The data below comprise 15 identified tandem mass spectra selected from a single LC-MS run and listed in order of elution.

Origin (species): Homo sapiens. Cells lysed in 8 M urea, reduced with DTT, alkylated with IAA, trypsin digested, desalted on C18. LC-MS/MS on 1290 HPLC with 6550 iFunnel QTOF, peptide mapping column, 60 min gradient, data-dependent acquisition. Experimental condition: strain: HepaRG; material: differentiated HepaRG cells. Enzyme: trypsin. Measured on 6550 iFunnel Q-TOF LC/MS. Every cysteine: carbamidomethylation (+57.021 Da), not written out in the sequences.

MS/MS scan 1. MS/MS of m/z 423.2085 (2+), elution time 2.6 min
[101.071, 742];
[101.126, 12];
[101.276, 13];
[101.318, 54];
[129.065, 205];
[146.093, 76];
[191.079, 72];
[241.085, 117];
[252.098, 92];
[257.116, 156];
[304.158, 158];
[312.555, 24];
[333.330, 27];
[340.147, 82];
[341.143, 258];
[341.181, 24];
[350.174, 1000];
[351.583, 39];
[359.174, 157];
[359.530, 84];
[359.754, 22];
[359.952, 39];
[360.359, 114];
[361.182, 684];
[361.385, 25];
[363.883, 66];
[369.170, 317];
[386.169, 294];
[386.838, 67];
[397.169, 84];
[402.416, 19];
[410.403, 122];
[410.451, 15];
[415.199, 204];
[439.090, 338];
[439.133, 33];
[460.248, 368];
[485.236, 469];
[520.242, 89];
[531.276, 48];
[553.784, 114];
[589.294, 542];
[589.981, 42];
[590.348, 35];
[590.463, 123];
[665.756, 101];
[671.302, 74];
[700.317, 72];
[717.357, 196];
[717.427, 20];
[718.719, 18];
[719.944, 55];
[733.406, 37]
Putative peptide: GAQEVGER (prob. 0.99)
Modifications: none
Monoisotopic mass: 844.4039 Da
Matched intensity: 60%
From protein: Plectin (PLEC, Q15149)
Taxon: Homo sapiens
Residues whose order the peaks leave open: G1-A2
Annotated peaks: 101.071 [a2] | 129.065 [b2] | 304.158 [y2] | 350.174 [y6-H2O^2] | 359.174 [y6^2] | 361.182 [y3] | 386.169 [b4] | 460.248 [y4] | 485.236 [b5] | 589.294 [y5] | 671.302 [b7] | 700.317 [y6-NH3] | 717.357 [y6]

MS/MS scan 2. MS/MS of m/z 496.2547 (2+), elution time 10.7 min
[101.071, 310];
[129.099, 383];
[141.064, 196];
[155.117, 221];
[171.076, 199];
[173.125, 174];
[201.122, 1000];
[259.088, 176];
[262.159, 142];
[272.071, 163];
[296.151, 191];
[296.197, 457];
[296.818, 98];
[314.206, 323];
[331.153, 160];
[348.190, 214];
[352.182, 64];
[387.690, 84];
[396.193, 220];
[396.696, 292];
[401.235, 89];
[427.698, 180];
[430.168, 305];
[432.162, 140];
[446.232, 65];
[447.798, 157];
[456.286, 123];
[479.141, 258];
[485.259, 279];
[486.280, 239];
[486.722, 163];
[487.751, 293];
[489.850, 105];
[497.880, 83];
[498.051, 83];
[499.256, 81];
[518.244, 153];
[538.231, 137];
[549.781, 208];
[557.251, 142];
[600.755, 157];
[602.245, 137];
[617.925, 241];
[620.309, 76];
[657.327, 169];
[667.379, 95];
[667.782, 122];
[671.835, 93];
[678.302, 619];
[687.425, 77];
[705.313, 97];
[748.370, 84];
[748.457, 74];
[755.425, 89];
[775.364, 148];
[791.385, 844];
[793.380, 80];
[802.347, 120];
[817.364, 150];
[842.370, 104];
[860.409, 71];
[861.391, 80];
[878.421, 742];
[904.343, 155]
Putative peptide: ISLSNESNK (prob. 0.99)
Modifications: none
Monoisotopic mass: 990.4982 Da
Matched intensity: 41%
From protein: Glycogen phosphorylase, liver form (PYGL, P06737)
Taxon: Homo sapiens
Residues whose order the peaks leave open: N5-E6, S7-K9
Annotated peaks: 173.125 [a2] | 201.122 [b2] | 296.197 [b3-H2O] | 314.206 [b3] | 331.153 [y3-NH3] | 348.190 [y3] | 387.690 [y7-NH3^2] | 396.193 [y7^2] | 401.235 [b4] | 487.751 [precursor-NH3^2] | 678.302 [y6] | 791.385 [y7] | 860.409 [y8-H2O] | 861.391 [y8-NH3] | 878.421 [y8]

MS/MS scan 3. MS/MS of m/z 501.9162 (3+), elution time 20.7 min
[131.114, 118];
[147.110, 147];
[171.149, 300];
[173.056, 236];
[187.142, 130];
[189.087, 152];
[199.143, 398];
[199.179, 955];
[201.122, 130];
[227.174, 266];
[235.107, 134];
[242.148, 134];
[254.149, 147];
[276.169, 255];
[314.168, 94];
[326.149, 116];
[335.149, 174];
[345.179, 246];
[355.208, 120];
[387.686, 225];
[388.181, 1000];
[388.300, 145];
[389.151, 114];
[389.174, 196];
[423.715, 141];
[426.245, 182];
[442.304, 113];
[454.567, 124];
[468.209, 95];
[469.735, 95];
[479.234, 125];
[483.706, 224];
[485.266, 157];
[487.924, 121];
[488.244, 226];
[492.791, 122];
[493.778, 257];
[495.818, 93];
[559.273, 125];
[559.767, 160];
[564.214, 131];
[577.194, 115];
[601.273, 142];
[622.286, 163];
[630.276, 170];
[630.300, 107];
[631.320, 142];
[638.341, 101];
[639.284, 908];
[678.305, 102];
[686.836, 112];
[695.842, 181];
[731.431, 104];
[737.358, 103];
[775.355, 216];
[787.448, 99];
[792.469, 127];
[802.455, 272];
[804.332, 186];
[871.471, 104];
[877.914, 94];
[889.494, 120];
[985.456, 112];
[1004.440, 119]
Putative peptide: LICINDYEQHAK (prob. 0.90)
Modifications: only the fixed ones
Monoisotopic mass: 1502.7188 Da
Matched intensity: 24%
From protein: 2-Hydroxyacid oxidase 1 (HAO1, Q9UJM8)
Taxon: Homo sapiens
Residues whose order the peaks leave open: N5-Q9, H10-A11
Annotated peaks: 147.110 [y1] | 199.179 [a2] | 201.122 [y2-NH3] | 227.174 [b2] | 355.208 [y3] | 559.273 [y9^2] | 630.276 [y10-H2O^2] | 639.284 [y10^2] | 1004.440 [y8]

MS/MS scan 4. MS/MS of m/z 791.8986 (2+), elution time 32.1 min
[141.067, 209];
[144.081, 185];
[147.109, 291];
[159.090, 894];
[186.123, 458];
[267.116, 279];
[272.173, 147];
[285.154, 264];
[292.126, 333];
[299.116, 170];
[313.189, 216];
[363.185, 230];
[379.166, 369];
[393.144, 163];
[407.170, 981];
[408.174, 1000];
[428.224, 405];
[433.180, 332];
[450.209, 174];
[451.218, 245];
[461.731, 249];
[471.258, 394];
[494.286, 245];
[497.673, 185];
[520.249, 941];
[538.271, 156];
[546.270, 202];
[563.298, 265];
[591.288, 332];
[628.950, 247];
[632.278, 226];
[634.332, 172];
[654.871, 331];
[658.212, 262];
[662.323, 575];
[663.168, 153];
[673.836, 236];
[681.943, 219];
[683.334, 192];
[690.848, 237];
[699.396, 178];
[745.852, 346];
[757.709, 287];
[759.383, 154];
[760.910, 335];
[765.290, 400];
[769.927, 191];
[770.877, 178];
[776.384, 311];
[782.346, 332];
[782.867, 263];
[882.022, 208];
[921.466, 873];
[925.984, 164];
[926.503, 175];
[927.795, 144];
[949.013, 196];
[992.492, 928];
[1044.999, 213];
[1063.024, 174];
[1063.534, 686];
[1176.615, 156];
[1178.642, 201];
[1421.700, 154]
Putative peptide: YGWLAAPQAYVSEK (prob. 0.90)
Modifications: none
Monoisotopic mass: 1581.7827 Da
Matched intensity: 37%
From protein: 1,4-alpha-glucan-branching enzyme (GBE1, Q04446)
Taxon: Homo sapiens
Residues whose order the peaks leave open: Y1-W3, Q8-V11, S12-E13
Annotated peaks: 147.109 [y1] | 159.090 [imm(W)] | 363.185 [y3] | 407.170 [b3] | 428.224 [internal GWLA] | 520.249 [b4] | 591.288 [b5] | 634.332 [a6] | 662.323 [b6] | 759.383 [b7] | 921.466 [y8] | 992.492 [y9] | 1063.534 [y10] | 1176.615 [y11]

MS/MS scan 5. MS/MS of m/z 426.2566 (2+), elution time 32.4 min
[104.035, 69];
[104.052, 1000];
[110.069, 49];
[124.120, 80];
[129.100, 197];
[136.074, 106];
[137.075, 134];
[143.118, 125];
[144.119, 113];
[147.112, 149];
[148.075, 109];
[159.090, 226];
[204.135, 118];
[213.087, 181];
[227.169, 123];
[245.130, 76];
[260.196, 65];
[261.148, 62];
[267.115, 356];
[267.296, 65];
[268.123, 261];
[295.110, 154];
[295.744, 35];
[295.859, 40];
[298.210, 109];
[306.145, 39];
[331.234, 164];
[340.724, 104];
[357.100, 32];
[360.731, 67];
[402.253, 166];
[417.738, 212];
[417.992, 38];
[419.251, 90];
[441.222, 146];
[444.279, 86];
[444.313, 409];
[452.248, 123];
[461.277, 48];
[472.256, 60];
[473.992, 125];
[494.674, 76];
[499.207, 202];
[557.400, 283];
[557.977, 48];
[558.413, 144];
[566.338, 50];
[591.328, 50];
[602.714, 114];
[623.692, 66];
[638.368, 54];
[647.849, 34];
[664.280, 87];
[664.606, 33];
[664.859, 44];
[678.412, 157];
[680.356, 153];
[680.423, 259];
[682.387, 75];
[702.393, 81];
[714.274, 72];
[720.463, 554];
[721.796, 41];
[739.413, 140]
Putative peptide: MYLLALK (prob. 0.99)
Modifications: none
Monoisotopic mass: 850.4986 Da
Matched intensity: 44%
From protein: Microsomal triglyceride transfer protein large subunit (MTTP, P55157)
Taxon: Homo sapiens
Residues whose order the peaks leave open: none
Annotated peaks: 104.052 [imm(M)] | 129.100 [y1-H2O] | 136.074 [imm(Y)] | 147.112 [y1] | 260.196 [y2] | 267.115 [a2] | 295.110 [b2] | 298.210 [internal LLA] | 331.234 [y3] | 360.731 [y6^2] | 417.738 [precursor-NH3^2] | 444.313 [y4] | 461.277 [internal YLLA] | 557.400 [y5] | 720.463 [y6]

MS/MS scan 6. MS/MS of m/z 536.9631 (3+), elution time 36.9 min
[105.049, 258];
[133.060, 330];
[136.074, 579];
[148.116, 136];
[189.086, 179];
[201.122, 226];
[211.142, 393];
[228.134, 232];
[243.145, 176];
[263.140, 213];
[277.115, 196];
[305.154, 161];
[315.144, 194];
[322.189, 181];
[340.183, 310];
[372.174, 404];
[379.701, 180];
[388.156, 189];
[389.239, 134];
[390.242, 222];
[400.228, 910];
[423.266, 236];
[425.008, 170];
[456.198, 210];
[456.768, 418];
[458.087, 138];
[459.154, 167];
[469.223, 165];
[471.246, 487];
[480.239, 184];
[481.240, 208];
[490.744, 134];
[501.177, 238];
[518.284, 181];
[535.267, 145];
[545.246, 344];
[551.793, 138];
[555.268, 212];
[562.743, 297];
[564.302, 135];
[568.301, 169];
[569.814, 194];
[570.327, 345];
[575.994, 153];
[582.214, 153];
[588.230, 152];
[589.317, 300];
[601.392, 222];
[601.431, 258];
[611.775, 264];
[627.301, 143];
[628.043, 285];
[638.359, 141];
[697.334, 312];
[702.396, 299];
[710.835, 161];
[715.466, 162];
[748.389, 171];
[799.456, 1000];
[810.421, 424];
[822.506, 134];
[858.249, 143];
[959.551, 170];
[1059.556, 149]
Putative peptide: IEEVPELPLVVEDK (prob. 0.99)
Modifications: none
Monoisotopic mass: 1607.8658 Da
Matched intensity: 34%
From protein: Large ribosomal subunit protein uL4 (RPL4, P36578)
Taxon: Homo sapiens
Residues whose order the peaks leave open: V10-K14
Annotated peaks: 340.183 [internal PEL] | 372.174 [b3] | 400.228 [y7^2] | 456.768 [y8^2] | 471.246 [b4] | 568.301 [b5] | 569.814 [y10^2] | 589.317 [y5] | 697.334 [b6] | 702.396 [y6] | 748.389 [y13^2] | 799.456 [y7] | 810.421 [b7]

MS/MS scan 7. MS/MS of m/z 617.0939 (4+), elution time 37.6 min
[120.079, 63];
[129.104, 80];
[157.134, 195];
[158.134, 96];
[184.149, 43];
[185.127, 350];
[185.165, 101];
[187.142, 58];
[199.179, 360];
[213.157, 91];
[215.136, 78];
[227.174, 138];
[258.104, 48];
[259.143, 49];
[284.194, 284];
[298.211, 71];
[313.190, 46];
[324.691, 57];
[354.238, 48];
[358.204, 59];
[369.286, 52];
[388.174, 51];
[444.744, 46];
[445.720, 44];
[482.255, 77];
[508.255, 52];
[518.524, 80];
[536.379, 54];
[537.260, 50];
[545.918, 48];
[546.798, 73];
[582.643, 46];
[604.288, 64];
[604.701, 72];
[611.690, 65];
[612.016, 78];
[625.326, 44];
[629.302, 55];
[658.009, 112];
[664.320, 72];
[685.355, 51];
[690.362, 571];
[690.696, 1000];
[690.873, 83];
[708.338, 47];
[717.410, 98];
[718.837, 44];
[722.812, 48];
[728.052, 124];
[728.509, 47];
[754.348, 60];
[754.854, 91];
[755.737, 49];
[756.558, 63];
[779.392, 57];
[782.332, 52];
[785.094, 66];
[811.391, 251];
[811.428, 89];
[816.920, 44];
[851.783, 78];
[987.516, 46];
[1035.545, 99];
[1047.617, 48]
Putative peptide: LAVLPPELAHTTELHVLDVAGNR (prob. 0.90)
Modifications: none
Monoisotopic mass: 2464.3438 Da
Matched intensity: 41%
From protein: Protein scribble homolog (SCRIB, Q14160)
Taxon: Homo sapiens
Residues whose order the peaks leave open: L1-A2, P6-E7, A9-R23
Annotated peaks: 157.134 [a2] | 185.127 [b2] | 284.194 [b3] | 482.255 [y9-NH3^2] | 582.643 [y16^3] | 658.009 [y18^3] | 690.362 [y19^3] | 690.696 [y19^3 isotope] | 728.052 [y20^3] | 816.920 [y15^2]

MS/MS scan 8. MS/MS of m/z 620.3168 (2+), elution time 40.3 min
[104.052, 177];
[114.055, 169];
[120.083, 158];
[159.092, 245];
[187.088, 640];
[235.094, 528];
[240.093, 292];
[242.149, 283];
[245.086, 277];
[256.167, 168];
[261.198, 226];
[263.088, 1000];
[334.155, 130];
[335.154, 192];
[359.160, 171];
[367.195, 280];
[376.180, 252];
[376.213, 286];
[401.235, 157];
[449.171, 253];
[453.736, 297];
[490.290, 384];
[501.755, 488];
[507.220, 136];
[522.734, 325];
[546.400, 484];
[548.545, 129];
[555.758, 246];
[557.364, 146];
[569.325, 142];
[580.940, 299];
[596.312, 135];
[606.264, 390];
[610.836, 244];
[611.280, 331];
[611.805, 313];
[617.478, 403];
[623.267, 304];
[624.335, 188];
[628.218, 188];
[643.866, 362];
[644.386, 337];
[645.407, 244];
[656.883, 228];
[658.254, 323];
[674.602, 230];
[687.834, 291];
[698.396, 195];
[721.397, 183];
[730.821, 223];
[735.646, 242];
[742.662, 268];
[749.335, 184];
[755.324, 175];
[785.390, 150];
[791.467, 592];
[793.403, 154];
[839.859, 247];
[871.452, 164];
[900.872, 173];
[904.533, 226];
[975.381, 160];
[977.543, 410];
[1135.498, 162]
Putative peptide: MMWFSPVTLK (prob. 0.90)
Modifications: none
Monoisotopic mass: 1238.6192 Da
Matched intensity: 22%
From protein: Aldehyde oxidase (AOX1, Q06278)
Taxon: Homo sapiens
Residues whose order the peaks leave open: F4-S5, P6-K10
Annotated peaks: 104.052 [imm(M)] | 120.083 [imm(F)] | 159.092 [imm(W)] | 235.094 [a2] | 263.088 [b2] | 449.171 [b3] | 557.364 [y5] | 611.805 [precursor-NH3^2] | 791.467 [y7] | 977.543 [y8]

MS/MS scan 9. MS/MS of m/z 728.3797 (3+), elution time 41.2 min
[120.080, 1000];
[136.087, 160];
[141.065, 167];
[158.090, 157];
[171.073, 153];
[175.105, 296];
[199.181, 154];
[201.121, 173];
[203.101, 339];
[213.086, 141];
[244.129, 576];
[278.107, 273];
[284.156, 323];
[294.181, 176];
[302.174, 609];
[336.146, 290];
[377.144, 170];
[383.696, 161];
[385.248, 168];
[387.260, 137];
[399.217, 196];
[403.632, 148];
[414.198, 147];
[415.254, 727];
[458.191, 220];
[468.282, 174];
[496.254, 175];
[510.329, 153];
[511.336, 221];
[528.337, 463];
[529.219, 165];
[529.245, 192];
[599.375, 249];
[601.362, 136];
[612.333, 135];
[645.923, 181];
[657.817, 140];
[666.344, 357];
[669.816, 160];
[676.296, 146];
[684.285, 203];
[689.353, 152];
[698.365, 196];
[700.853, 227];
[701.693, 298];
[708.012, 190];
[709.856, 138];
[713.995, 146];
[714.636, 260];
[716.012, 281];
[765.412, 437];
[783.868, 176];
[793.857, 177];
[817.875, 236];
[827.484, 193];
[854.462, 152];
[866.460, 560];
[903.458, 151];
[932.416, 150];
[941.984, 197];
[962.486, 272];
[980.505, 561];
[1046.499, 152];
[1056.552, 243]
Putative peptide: TTVLLADINDFNTVNEIYK (prob. 0.99)
Modifications: none
Monoisotopic mass: 2182.1158 Da
Matched intensity: 50%
From protein: 2-iminobutanoate/2-iminopropanoate deaminase (RIDA, P52758)
Taxon: Homo sapiens
Residues whose order the peaks leave open: D7-I8, N9-D10, N15-K19
Annotated peaks: 120.080 [imm(F)] | 175.105 [a2] | 201.121 [internal TV] | 203.101 [b2] | 284.156 [b3-H2O] | 302.174 [b3] | 377.144 [internal NDF] | 387.260 [a4] | 414.198 [internal ADIN] | 415.254 [b4] | 458.191 [internal DIND] | 510.329 [b5-H2O] | 528.337 [b5] | 599.375 [b6] | 666.344 [y5] | 669.816 [y11-H2O^2] | 765.412 [y6] | 783.868 [y13-H2O^2] | 827.484 [b8] | 866.460 [y7] | 962.486 [y8-H2O] | 980.505 [y8] | 1056.552 [b10]

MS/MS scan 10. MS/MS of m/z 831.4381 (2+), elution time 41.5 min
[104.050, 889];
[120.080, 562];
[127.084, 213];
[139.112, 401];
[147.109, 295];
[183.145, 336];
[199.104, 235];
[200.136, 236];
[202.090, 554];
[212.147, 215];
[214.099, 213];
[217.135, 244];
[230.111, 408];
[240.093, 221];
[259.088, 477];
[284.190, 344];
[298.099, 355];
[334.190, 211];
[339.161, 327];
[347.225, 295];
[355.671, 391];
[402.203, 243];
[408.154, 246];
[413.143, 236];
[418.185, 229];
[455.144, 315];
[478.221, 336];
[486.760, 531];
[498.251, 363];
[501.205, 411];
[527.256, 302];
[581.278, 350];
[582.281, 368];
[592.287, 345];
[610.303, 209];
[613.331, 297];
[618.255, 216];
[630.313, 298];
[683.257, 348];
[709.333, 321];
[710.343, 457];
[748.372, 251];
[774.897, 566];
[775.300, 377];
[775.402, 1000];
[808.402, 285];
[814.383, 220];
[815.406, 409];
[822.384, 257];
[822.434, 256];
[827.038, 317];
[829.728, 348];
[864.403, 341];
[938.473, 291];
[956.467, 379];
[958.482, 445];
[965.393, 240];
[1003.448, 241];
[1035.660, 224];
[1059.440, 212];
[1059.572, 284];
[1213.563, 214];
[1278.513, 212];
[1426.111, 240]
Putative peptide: IPEGTILTMDMLTVK (prob. 0.90)
Modifications: none
Monoisotopic mass: 1660.8780 Da
Matched intensity: 17%
From protein: N-acetylneuraminate-9-phosphate synthase (NANS, Q9NR45)
Taxon: Homo sapiens
Residues whose order the peaks leave open: P2-T5, T8-L12, T13-K15
Annotated peaks: 104.050 [imm(M)] | 347.225 [y3] | 498.251 [b5] | 774.897 [y14^2] | 775.402 [y14^2 isotope] | 822.434 [precursor-H2O^2] | 938.473 [y8]

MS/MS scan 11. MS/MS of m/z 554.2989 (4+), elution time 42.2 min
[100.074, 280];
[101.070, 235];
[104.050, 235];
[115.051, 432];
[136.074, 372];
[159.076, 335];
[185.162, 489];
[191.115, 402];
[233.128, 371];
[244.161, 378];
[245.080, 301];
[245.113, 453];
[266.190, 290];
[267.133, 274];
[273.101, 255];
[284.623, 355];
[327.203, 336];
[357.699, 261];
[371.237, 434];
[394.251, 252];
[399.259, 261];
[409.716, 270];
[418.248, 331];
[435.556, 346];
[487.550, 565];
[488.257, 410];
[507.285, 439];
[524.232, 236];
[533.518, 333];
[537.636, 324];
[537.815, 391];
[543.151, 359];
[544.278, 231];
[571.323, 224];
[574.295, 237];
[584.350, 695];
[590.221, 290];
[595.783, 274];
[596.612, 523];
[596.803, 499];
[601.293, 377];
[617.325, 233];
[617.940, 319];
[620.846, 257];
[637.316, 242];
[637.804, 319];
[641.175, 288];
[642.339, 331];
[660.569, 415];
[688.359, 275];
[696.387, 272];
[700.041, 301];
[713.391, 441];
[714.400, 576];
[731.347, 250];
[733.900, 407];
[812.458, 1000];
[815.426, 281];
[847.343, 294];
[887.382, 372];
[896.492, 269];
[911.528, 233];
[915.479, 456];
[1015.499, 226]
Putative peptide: AFLDFHALPYQVVEVNPVR (prob. 0.90)
Modifications: none
Monoisotopic mass: 2213.1633 Da
Matched intensity: 21%
From protein: Prostaglandin E synthase 2 (PTGES2, Q9H7Z7)
Taxon: Homo sapiens
Residues whose order the peaks leave open: A1-H6, A7-Q11, V15-N16, P17-R19
Annotated peaks: 101.070 [imm(Q)] | 136.074 [imm(Y)] | 191.115 [a2] | 327.203 [internal QVV] | 371.237 [y3] | 584.350 [y5] | 713.391 [y6] | 731.347 [b6] | 733.900 [y13-NH3^2] | 812.458 [y7] | 911.528 [y8]

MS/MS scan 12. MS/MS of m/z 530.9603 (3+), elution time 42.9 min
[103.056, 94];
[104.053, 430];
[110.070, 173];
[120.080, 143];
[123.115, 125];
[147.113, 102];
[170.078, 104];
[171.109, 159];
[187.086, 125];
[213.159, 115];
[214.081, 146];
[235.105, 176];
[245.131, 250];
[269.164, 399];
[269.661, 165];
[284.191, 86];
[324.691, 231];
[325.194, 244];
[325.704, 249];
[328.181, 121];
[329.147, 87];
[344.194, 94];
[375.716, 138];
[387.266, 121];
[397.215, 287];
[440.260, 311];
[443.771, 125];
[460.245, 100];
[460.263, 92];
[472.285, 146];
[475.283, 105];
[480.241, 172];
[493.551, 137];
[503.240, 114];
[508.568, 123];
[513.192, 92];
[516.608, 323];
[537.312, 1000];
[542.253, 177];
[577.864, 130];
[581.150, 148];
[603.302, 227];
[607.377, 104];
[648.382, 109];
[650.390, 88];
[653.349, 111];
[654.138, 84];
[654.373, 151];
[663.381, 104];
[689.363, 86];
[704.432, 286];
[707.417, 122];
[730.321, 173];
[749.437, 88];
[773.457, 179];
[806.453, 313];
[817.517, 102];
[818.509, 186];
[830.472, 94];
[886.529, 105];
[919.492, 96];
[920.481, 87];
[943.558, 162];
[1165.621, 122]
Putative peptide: VLDVNLMGTFNVIR (prob. 0.99)
Modifications: none
Monoisotopic mass: 1589.8599 Da
Matched intensity: 19%
From protein: 3-hydroxyacyl-CoA dehydrogenase type-2 (HSD17B10, Q99714)
Taxon: Homo sapiens
Residues whose order the peaks leave open: V1-L2, V4-L6, F10-N11, V12-R14
Annotated peaks: 104.053 [imm(M)] | 120.080 [imm(F)] | 213.159 [b2] | 324.691 [y5^2] | 328.181 [b3] | 387.266 [y3] | 460.245 [y8-H2O^2] | 648.382 [y5] | 654.373 [b6] | 749.437 [y6] | 806.453 [y7] | 919.492 [y8-H2O] | 920.481 [y8-NH3]
Further peaks fit a co-eluting peptide: LLGQFTLIGIPPAPR, charge 3, m/z 531.65; its peaks: 440.260 [y4] | 537.312 [y5] | 650.390 [y6] | 707.417 [y7] | 886.529 [b8] | 943.558 [b9]

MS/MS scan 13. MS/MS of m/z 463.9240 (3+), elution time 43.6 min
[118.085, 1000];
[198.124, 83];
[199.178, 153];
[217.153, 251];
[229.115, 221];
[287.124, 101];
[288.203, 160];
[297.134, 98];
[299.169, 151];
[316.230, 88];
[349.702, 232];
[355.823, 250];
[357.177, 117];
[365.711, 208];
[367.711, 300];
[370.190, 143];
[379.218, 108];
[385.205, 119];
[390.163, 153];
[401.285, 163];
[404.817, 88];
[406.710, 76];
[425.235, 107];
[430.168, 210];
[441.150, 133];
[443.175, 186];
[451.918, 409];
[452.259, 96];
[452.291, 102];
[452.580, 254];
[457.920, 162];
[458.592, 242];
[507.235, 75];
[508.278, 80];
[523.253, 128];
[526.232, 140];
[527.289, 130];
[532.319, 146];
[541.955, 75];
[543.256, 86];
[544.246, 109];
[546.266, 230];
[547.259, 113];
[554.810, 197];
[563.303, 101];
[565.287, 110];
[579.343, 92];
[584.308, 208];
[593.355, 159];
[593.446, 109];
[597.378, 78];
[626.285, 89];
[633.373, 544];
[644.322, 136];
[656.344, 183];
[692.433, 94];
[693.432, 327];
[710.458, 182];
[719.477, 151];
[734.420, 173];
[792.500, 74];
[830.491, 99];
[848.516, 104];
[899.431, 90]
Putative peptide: LDQWLTTMLLR (prob. 0.99)
Modifications: none
Monoisotopic mass: 1388.7486 Da
Matched intensity: 25%
Residues whose order the peaks leave open: L1-D2, L10-R11
Annotated peaks: 229.115 [b2] | 288.203 [y2] | 357.177 [b3] | 367.711 [y6^2] | 401.285 [y3] | 430.168 [internal DQW] | 457.920 [precursor-H2O^3] | 526.232 [b4-NH3] | 532.319 [y4] | 543.256 [b4] | 633.373 [y5] | 656.344 [b5] | 734.420 [y6] | 830.491 [y7-NH3]

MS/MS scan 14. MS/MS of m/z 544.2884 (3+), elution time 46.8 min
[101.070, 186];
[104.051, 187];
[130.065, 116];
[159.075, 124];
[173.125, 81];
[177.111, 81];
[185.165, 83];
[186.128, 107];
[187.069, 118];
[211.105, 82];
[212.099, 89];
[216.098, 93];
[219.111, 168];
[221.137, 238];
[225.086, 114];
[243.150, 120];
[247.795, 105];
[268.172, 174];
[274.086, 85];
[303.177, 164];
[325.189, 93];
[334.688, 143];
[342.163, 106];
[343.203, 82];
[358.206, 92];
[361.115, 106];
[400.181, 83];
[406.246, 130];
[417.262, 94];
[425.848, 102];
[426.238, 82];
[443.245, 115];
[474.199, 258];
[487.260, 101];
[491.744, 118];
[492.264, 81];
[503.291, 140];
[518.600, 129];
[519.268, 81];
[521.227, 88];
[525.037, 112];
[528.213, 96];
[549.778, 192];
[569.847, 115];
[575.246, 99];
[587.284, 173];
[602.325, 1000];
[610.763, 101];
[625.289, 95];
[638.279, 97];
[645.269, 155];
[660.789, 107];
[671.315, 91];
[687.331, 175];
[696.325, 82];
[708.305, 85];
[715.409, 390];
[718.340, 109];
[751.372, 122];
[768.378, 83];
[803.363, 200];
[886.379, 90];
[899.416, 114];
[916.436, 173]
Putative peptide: IDMNLTDLLGELQR (prob. 0.90)
Modifications: none
Monoisotopic mass: 1629.8396 Da
Matched intensity: 37%
Residues whose order the peaks leave open: I1-N4, T6-D7, G10-L12, Q13-R14
Annotated peaks: 101.070 [imm(Q)] | 104.051 [imm(M)] | 211.105 [b2-H2O] | 303.177 [y2] | 358.206 [y6^2] | 361.115 [internal DMN] | 474.199 [b4] | 587.284 [b5] | 602.325 [y5] | 671.315 [b6-NH3] | 715.409 [y6] | 803.363 [b7] | 899.416 [b8-NH3] | 916.436 [b8]

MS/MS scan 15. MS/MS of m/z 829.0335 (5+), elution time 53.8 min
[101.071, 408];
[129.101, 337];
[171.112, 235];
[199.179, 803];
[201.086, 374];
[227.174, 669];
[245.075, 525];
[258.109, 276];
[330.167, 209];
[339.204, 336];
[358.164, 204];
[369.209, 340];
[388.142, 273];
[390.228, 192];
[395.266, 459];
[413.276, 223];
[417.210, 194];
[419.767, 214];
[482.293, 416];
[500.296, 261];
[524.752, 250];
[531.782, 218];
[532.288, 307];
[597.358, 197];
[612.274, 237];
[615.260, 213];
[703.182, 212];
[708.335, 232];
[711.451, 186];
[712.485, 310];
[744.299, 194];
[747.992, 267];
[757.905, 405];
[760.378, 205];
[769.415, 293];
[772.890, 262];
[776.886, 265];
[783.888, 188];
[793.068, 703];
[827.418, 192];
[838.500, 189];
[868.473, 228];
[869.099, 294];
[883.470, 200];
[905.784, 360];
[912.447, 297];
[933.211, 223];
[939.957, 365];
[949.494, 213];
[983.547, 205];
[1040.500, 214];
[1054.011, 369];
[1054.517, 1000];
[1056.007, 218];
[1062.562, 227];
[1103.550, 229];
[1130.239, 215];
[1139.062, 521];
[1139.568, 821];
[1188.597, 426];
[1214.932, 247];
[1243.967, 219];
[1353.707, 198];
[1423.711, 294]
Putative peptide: ILSVSPIQAEQELEDLVAVDLQWSKPTSENLGHGYFK (prob. 0.90)
Modifications: none
Monoisotopic mass: 4140.1055 Da
Matched intensity: 35%
From protein: Sialate O-acetylesterase (SIAE, Q9HAT2)
Taxon: Homo sapiens
Residues whose order the peaks leave open: S3-V4, S5-P6, I7-Q8, A9-E12, L13-L16, D20-L21, Q22-L31, G32-K37
Annotated peaks: 101.071 [imm(Q)] | 129.101 [y1-H2O] | 199.179 [a2] | 227.174 [b2] | 395.266 [b4-H2O] | 413.276 [b4] | 482.293 [b5-H2O] | 597.358 [b6] | 708.335 [y6] | 838.500 [b8] | 939.957 [y16^2] | 1054.011 [y18^2] | 1103.550 [y19^2] | 1139.062 [y20^2] | 1139.568 [y20^2 isotope] | 1188.597 [y21^2] | 1423.711 [y25^2]